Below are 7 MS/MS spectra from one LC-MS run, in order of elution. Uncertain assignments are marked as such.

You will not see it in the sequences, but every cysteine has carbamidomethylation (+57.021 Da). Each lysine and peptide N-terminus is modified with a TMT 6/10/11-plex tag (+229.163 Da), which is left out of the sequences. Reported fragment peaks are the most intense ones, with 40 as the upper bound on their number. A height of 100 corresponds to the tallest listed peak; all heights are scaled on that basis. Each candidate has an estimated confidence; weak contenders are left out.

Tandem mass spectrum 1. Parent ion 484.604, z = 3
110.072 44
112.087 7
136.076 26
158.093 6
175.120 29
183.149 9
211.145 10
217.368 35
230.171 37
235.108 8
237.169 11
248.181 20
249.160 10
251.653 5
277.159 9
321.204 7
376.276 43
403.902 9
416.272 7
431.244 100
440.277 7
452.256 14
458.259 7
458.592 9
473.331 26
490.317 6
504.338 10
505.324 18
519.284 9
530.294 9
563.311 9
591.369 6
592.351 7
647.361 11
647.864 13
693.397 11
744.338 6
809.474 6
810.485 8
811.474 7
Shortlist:
#1 SVM[+15.9949]NTSNPK, 98%
PTMs: oxidation on M3 | Bonds covered: 4 of 8 | Measured neutral mass: 1450.790 Da
Peaks accounted for: y1+ = 376.276; y2+ = 473.331; y2++ = 237.169; b2+ = 416.272; b3+ = 563.311; intact tag = 230.171

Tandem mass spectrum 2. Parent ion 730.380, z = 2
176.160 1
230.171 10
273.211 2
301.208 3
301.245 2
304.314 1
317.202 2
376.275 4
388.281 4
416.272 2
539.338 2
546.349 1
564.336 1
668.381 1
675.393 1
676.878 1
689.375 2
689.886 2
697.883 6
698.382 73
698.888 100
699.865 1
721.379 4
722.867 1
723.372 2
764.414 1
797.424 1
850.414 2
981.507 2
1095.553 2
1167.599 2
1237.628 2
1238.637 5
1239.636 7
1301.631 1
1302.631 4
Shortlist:
#1 ASGFEESM[+15.9949]K, 90%
PTMs: oxidation on M8 | Bonds covered: 4 of 8 | Measured neutral mass: 1458.745 Da
Peaks accounted for: y1+ = 376.275; b1+ = 301.208; b5+ = 721.379; b6+ = 850.414; y3-CH4SO+ = 546.349; y8-CH4SO+ = 1095.553; a1+ = 273.211; prec-CH4SO++ = 698.382; intact tag = 230.171; prec-CH4SO++ 13C = 698.888

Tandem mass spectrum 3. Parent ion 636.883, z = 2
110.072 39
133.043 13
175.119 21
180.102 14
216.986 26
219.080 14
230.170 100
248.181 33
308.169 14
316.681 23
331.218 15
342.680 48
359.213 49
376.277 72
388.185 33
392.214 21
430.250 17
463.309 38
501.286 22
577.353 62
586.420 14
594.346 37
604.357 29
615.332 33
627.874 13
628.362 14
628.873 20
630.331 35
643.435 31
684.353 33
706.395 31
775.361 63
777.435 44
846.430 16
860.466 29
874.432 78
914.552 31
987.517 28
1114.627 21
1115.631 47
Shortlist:
#1 EAQEPLK, 25%
#2 AEQEPLK, 15%
#3 another sequence or form, 60%
Two adjacent residues could be the other way round.
Measured neutral mass: 1271.751 Da
Peaks accounted for, assuming the first: y1+ = 376.277; y3+ = 586.420; y6+ = 914.552; b1+ = 359.213; b2+ = 430.250; a1+ = 331.218; prec-H2O++ = 627.874; prec-NH3++ = 628.362; intact tag = 230.170
Another precursor seems to contribute: EQQCVIM[+15.9949]AENSK (3+, m/z 637.66): y2+ = 463.309; y3+ = 577.353; b3+ = 615.332; y4+ = 706.395; b4+ = 775.361; y5+ = 777.435; b5+ = 874.432; b6+ = 987.517

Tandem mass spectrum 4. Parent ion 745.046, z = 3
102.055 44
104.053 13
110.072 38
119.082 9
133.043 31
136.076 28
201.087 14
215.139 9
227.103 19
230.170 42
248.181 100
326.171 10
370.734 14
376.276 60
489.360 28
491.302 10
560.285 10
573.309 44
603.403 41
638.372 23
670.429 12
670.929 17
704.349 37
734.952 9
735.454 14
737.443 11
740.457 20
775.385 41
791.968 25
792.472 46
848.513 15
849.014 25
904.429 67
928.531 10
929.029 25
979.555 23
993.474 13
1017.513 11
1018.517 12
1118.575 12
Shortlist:
#1 FDDLSGEYNPEVFDK, 90%
PTMs: only the fixed ones | Bonds covered: 5 of 14 | Measured neutral mass: 2232.116 Da
Peaks accounted for: y1+ = 376.276; y2+ = 491.302; y3+ = 638.372; y4+ = 737.443; b7+ = 993.474; immonium E = 102.055; immonium Y = 136.076; intact tag = 230.170

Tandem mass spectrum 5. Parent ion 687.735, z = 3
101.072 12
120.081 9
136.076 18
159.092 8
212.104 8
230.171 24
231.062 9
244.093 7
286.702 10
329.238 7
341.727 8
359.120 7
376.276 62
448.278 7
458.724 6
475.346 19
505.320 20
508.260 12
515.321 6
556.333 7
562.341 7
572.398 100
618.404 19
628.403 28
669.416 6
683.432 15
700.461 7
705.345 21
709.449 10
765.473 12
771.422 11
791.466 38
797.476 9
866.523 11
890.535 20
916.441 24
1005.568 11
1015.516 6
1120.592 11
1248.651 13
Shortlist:
#1 VWLYVDDQLQPVK, 99%
PTMs: only the fixed ones | Bonds covered: 12 of 12 | Measured neutral mass: 2060.183 Da
Peaks accounted for: y1+ = 376.276; y2+ = 475.346; y3+ = 572.398; y3++ = 286.702; y4+ = 700.461; b1+ = 329.238; b2+ = 515.321; b3+ = 628.403; b4+ = 791.466; b5+ = 890.535; b6+ = 1005.568; b7+ = 1120.592; b8+ = 1248.651; y4-NH3+ = 683.432; int(DD) = 231.062; int(DQ) = 244.093; int(DDQ) = 359.120; immonium Q = 101.072; immonium Y = 136.076; immonium W = 159.092; intact tag = 230.171

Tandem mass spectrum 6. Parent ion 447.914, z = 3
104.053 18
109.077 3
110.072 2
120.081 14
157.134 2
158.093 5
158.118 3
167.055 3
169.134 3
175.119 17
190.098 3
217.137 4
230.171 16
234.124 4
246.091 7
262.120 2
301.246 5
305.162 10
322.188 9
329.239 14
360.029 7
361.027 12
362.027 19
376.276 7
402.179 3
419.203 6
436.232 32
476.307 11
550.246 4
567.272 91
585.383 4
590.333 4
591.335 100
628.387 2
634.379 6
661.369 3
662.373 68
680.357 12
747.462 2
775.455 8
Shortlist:
#1 VFDAIMNFR, 99%
PTMs: only the fixed ones | Bonds covered: 8 of 8 | Measured neutral mass: 1340.720 Da
Peaks accounted for: y1+ = 175.119; y2+ = 322.188; y3+ = 436.232; y4+ = 567.272; y5+ = 680.357; b1+ = 329.239; b2+ = 476.307; b3+ = 591.335; b4+ = 662.373; b5+ = 775.455; y1-NH3+ = 158.093; y2-NH3+ = 305.162; y3-NH3+ = 419.203; y4-NH3+ = 550.246; a1+ = 301.246; a4+ = 634.379; a5+ = 747.462; int(NF-CO) = 234.124; int(MN) = 246.091; int(NF) = 262.120; immonium M = 104.053; immonium F = 120.081; intact tag = 230.171

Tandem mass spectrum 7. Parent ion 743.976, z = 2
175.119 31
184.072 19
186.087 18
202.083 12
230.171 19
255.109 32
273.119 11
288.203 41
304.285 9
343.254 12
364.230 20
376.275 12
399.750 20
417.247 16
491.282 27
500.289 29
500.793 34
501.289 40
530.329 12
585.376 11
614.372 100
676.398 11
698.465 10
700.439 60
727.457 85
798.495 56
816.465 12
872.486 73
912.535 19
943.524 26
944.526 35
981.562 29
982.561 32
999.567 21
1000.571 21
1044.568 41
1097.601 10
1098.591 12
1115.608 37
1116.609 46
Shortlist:
#1 LLELLWNK, 90%
PTMs: only the fixed ones | Bonds covered: 5 of 7 | Measured neutral mass: 1485.937 Da
Peaks accounted for: y1+ = 376.275; y3+ = 676.398; b1+ = 343.254; b3+ = 585.376; b4+ = 698.465; intact tag = 230.171

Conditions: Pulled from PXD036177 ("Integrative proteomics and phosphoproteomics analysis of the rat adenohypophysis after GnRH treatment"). The specimen is from Rattus norvegicus. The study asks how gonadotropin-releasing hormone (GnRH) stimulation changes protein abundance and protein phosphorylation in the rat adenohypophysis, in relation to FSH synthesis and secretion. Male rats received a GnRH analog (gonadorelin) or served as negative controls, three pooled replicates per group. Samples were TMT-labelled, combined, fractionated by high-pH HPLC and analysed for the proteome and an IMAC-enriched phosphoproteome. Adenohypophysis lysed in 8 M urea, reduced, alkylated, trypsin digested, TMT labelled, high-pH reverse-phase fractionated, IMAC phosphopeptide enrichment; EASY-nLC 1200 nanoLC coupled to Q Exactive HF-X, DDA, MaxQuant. Experimental condition: material: adenohypophysis; multiplexed conditions: negative control and GnRH (gonadorelin) treated. Protease used: trypsin. Precursors were fragmented using HCD.